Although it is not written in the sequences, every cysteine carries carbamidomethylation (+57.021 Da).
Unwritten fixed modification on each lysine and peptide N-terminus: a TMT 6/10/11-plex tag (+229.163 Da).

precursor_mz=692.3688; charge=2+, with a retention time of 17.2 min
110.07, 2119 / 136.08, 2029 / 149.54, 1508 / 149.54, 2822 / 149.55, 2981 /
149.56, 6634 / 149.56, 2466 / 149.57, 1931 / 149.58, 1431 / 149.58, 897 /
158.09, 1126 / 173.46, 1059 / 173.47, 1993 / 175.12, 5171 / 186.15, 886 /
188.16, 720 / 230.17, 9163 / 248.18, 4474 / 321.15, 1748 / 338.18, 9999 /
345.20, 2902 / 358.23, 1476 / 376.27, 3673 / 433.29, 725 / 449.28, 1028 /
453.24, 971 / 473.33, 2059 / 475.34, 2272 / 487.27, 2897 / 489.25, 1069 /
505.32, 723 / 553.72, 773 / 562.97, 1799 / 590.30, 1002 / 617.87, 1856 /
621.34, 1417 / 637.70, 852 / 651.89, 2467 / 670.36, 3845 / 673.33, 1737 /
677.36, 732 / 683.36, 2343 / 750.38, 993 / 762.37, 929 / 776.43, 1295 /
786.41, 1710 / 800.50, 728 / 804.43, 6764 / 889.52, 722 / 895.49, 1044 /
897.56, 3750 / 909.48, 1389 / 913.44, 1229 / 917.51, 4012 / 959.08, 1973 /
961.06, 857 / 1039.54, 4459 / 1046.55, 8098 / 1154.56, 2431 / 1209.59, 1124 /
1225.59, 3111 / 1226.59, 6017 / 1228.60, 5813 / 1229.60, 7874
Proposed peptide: DGSTTIIEYR
P(correct): 99%
Chemical formula: C57[13C]4H99N14[15N]O21
Intensity explained: 40%
Bond coverage: 7 of 9
Source protein: Eukaryotic translation initiation factor 3 subunit G (TIF35, G0S5V8)
Residues: 32-41
Protein's organism: Chaetomium thermophilum
Fragment annotation: 136.08 is Imm-Y, 158.09 is y1-NH3, 175.12 is y1, 230.17 is cleaved tag, 321.15 is y2-NH3, 338.18 is y2, 345.20 is b1, 489.25 is b3, 590.30 is b4, 673.33 is b5-H2O, 683.36 is parent-H2O 2+, 776.43 is y6-H2O, 786.41 is b6-H2O, 804.43 is b6, 889.52 is a7, 895.49 is y7, 917.51 is b7, 1039.54 is y9, 1046.55 is b8

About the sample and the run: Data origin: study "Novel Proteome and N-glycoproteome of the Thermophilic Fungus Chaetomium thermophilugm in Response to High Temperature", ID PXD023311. The biological source of the sample is Thermochaetoides thermophila. Digestion was done with trypsin. The instrument was Q Exactive Plus, and the fragmentation method was HCD.